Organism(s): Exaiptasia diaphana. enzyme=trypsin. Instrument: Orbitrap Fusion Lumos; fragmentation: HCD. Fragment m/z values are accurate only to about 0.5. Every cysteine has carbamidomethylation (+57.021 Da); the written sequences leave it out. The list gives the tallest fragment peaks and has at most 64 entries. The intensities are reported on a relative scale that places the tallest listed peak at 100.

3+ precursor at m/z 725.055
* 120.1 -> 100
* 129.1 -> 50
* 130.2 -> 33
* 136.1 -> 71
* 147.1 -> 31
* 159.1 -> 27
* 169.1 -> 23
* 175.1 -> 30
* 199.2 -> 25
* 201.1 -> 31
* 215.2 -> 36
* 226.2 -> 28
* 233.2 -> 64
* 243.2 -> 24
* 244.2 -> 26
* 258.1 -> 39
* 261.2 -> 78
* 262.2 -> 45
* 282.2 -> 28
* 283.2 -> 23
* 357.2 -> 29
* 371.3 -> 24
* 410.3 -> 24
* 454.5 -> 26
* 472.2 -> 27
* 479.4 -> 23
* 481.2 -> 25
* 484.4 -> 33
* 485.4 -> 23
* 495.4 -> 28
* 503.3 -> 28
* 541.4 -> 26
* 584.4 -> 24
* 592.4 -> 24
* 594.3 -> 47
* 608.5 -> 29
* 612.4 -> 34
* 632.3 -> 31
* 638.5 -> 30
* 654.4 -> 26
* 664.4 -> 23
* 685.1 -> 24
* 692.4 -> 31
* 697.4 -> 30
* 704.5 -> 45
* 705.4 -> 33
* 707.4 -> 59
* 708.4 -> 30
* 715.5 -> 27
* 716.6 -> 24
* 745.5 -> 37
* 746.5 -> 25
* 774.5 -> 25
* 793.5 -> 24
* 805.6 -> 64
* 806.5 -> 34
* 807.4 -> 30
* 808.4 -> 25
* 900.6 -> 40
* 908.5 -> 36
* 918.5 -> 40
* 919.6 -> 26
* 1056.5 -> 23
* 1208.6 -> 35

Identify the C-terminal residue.
The residue is lysine (K).

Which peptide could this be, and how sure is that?
1. LFIPVGPQLGDQYLEQIDK, probability 99%

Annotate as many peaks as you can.
y1+: 147.1
y2+: 262.2
y4+: 503.3
y5+: 632.3
y6+: 745.5
y7+: 908.5
y10+: 1208.6
y16++: 900.6
b2+: 261.2
y1-H2O+: 129.1
y3-H2O+: 357.2
y14-H2O++: 793.5
b2-H2O+: 243.2
a2+: 233.2
imm(F): 120.1
imm(Y): 136.1